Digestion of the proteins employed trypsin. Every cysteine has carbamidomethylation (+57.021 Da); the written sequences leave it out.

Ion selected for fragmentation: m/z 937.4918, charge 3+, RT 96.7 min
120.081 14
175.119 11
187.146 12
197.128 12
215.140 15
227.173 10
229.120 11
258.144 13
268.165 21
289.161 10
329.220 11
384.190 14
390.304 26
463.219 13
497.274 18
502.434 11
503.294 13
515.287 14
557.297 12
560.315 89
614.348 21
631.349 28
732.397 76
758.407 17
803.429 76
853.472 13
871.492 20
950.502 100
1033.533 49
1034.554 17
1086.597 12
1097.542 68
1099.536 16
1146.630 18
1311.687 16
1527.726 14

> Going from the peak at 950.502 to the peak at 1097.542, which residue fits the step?
The gap amounts to 147.040; the matching residue is methionine (M) with oxidation at residue mass 147.035.

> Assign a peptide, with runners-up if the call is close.
ITAASAVSGIIADLDTTIM[Oxidation]FATAGTLNR (99%)

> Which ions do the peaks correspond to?
mz,ion
175.119,y1
289.161,y2
503.294,y4
560.315,y5
631.349,y6
732.397,y7
803.429,y8
950.502,y9
1097.542,y10
1311.687,y12
1527.726,y14
215.140,b2
515.287,b6
614.348,b7
758.407,b9
871.492,b10
1146.630,y11-64
197.128,b2-18
268.165,b3-18
497.274,b6-18
853.472,b10-18
187.146,a2
229.120,internal DL
258.144,internal SAV
463.219,internal TTIM[Oxidation]
120.081,F immonium

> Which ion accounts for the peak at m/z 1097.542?
Peak at m/z 1097.542, assigned y10: the last 10 residues (MFATAGTLNR), charge 1+.

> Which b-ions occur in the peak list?
b2, b6, b7, b9 and b10.

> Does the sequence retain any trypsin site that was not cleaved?
No.